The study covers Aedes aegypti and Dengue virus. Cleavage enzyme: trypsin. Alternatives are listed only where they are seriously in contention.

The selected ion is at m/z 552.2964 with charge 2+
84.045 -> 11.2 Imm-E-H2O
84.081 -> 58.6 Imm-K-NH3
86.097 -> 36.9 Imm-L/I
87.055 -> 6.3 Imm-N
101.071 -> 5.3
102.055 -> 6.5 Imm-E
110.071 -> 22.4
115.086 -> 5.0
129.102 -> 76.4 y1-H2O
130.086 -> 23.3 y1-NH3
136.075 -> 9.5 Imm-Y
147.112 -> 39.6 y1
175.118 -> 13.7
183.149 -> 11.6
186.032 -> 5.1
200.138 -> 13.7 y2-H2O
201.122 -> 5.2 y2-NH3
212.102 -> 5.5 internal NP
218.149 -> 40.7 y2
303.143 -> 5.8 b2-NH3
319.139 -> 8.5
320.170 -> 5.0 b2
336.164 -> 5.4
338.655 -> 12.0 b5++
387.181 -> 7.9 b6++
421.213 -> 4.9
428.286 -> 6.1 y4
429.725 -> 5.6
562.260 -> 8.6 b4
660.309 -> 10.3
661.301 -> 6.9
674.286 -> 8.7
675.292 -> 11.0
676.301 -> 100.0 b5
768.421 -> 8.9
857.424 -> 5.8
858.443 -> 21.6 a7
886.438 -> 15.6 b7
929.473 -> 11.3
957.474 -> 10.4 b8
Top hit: YRP(+15.99)ENPIAK, toss-up, 40%